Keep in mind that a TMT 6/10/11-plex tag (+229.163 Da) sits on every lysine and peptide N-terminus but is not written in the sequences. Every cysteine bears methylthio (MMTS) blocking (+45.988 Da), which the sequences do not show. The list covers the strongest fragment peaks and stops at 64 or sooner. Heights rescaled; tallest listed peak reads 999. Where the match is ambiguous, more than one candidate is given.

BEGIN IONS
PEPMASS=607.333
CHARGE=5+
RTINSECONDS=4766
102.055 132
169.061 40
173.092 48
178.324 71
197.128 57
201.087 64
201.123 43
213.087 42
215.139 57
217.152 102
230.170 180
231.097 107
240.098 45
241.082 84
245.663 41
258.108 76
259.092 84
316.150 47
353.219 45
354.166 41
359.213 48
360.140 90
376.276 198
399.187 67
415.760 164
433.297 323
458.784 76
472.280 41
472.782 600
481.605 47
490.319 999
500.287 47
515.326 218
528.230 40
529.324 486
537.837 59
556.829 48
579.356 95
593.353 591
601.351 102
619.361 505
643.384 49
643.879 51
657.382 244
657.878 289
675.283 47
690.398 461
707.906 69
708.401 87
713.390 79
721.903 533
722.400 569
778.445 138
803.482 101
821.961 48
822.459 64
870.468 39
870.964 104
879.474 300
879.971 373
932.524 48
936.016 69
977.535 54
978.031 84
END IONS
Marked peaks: 376.276 y1 +K | 433.297 y2 +G | 217.152 y2²⁺ | 490.319 y3 +G | 245.663 y3²⁺ | 619.361 y4 +E | 690.398 y5 +A | 803.482 y6 +I | 932.524 y7 +Q[Deamidated] | 359.213 b1 +E | 415.760 b3²⁺ +NK | 472.782 b4²⁺ +N | 529.324 b5²⁺ +L | 593.353 b6²⁺ +Q | 657.382 b7²⁺ +Q | 721.903 b8²⁺ +E | 778.445 b9²⁺ +I | 821.961 b10²⁺ +S | 879.474 b11²⁺ +D | 936.016 b12²⁺ +L | 601.351 y4-H2O | 713.390 b8-NH3²⁺ | 870.468 b11-H2O²⁺ | 870.964 b11-NH3²⁺ | 977.535 b13-H2O²⁺ | 978.031 b13-NH3²⁺ | 173.092 internal AE-CO | 197.128 internal LT-H2O | 201.087 internal AE | 201.123 internal IS | 213.087 internal TE-H2O | 215.139 internal LT | 231.097 internal TE | 240.098 internal QE-H2O | 241.082 internal EQ[Deamidated]-H2O | 258.108 internal QE | 259.092 internal EQ[Deamidated] | 316.150 internal ISD | 360.140 internal TEQ[Deamidated] | 102.055 imm(E) | 230.170 whole tag | 657.878 b7²⁺+i | 722.400 b8²⁺+i | 822.459 b10²⁺+i | 879.971 b11²⁺+i
Call: ENKNLQQEISDLTEQ[Deamidated]IAEGGK (60%); alternatively ENKNLQQEISDLTEQIAEGGK isolated at M+1 (35%)
The 1 Da shift has two readings: isotope or deamidation.
Measured neutral mass: 3031.629 Da

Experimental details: Sampled organism(s): Mus musculus. Sample details: strain: C57BL/6J; material: quadriceps muscle; extract: TiO2 phosphopeptide enrichment (acetyl-lysine flow-through); sex: male; mixed groups: young, aged, aged + Corylin, pooled reference. The peptides result from digestion with trypsin. Data were collected on Orbitrap Fusion Lumos.